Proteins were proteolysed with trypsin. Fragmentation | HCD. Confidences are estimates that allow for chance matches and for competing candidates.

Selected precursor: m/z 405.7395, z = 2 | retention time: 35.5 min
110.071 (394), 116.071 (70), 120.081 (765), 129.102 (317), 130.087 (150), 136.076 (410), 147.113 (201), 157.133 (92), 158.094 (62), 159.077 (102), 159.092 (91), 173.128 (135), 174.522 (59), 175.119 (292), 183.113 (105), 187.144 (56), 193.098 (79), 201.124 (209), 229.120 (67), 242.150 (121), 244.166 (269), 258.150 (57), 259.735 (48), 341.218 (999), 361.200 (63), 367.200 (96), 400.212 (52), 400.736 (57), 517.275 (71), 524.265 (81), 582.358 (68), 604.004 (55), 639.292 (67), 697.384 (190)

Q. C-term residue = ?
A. K = lysine.

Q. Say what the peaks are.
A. 147.113 = y1 +K, 244.166 = y2 +P, 341.218 = y3 +P, 582.358 = y5 +LQ, 697.384 = y6 +D, 229.120 = b2 +LD, 129.102 = y1-H2O, 130.087 = y1-NH3, 201.124 = a2

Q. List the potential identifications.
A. LDLQPPK (98%)